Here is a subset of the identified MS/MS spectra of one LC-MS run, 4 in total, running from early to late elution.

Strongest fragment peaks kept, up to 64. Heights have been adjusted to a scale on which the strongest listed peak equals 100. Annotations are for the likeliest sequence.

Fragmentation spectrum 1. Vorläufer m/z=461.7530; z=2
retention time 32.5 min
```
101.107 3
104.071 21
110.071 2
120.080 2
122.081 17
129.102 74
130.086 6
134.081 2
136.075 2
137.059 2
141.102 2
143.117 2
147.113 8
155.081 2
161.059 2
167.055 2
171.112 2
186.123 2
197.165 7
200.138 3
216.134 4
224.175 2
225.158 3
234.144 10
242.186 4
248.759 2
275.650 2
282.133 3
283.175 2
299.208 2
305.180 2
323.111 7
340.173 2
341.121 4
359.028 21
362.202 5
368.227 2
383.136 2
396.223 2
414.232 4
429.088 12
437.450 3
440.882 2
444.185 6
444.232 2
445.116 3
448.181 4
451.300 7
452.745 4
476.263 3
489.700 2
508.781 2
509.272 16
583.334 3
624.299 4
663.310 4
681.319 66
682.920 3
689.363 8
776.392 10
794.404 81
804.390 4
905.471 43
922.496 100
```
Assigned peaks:
* 101.11 = a1
* 120.08 = Imm-F
* 129.10 = y1-H2O
* 130.09 = y1-NH3
* 147.11 = y1
* 216.13 = y2-H2O
* 224.18 = b2-H2O
* 225.16 = b2-NH3
* 234.14 = y2
* 242.19 = b2
* 299.21 = b3
* 305.18 = y3
* 362.20 = y4
* 396.22 = b4-H2O
* 414.23 = b4
* 452.75 = p-H2O++
* 509.27 = y5
* 624.30 = y6
* 663.31 = y7-H2O
* 681.32 = y7
* 689.36 = b7
* 776.39 = b8
* 794.40 = y8
* 922.50 = p
Putative IDs:
1. KLGDFGASK - very high, 99%
Molecular formula: C41H67N11O13
Precursor error: -0.6 ppm
Share of listed intensity explained: 66%
Neutral mass: 921.491 Da
Order taken from the database: none

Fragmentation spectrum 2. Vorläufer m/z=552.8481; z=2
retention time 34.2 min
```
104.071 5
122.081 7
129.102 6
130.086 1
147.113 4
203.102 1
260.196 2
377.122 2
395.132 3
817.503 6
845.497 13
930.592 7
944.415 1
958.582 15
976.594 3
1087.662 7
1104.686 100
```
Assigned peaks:
* 129.10 = y1-H2O
* 130.09 = y1-NH3
* 147.11 = y1
* 260.20 = y2
* 817.50 = a7
* 845.50 = b7
* 930.59 = a8
* 958.58 = b8
* 976.59 = y8
* 1104.69 = p
Putative IDs:
1. KTVRFNVLK - high, 90%
Molecular formula: C51H89N15O12
Precursor error: +0.1 ppm
Share of listed intensity explained: 86%
Neutral mass: 1103.682 Da
Order taken from the database: T2-V7

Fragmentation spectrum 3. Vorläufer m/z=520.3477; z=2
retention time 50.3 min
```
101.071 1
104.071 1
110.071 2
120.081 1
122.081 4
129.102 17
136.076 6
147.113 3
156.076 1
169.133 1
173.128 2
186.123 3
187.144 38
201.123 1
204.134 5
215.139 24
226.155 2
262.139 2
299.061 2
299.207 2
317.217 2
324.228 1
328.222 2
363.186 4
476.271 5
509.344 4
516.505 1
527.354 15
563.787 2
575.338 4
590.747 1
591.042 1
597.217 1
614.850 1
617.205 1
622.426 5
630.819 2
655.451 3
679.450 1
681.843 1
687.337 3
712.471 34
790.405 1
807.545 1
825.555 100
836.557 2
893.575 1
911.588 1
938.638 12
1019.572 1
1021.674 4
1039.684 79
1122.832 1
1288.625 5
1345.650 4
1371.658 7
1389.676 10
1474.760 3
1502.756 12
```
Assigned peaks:
* 129.10 = y1-H2O
* 147.11 = y1
* 186.12 = y2-H2O
* 187.14 = a2
* 204.13 = y2
* 215.14 = b2
* 226.16 = internal KP
* 299.21 = y3-H2O
* 317.22 = y3
* 324.23 = internal PLL
* 328.22 = b3
* 527.35 = y5
* 655.45 = y6
* 712.47 = y7
* 825.56 = y8
* 836.56 = b8
* 893.58 = b9
* 938.64 = y9
* 1039.68 = p
Putative IDs:
1. TLLGKPLLGK - very high, 99%
Molecular formula: C49H90N12O12
Precursor error: +0.7 ppm
Share of listed intensity explained: 75%
Neutral mass: 1038.681 Da
Order taken from the database: P6-L7

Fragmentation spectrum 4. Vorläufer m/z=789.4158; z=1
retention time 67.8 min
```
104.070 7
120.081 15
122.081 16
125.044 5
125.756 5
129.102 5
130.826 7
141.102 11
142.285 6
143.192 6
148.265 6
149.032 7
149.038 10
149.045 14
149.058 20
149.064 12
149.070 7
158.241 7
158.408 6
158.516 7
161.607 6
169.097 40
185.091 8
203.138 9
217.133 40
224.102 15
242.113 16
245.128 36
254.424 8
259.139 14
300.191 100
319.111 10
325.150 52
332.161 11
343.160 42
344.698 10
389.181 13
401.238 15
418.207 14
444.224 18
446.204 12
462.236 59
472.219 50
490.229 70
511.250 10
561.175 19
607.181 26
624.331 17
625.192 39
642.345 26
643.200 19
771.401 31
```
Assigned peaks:
* 120.08 = Imm-F
* 141.10 = internal PA-CO
* 169.10 = internal PA
* 185.09 = internal PS
* 203.14 = y2
* 217.13 = a2
* 224.10 = internal PSG-H2O
* 242.11 = internal PSG
* 245.13 = b2
* 300.19 = y3
* 332.16 = b3
* 343.16 = internal PSGT
* 389.18 = b4
* 401.24 = y4
* 462.24 = a5
* 472.22 = b5-H2O
* 490.23 = b5
* 511.25 = internal PSGTPA
* 624.33 = y7-H2O
* 642.35 = y7
* 771.40 = p-H2O
Putative IDs:
1. FPSGTPAL - very high, 99%
Molecular formula: C37H56N8O11
Precursor error: +2.1 ppm
Share of listed intensity explained: 61%
Neutral mass: 788.409 Da
Order taken from the database: A7-L8

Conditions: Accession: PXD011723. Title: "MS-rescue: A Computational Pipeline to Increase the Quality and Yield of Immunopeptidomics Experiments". The sample material stems from Homo sapiens. Detergent lysis, W6/32 anti-HLA class I immunoprecipitation, acid elution, reversed-phase prefractionation pooled into two fractions (odd/even), nano-UPLC-MS/MS on Orbitrap Fusion Lumos, unspecific cleavage, label-free. Digestion enzyme: none used. Spectra from Orbitrap Fusion Lumos.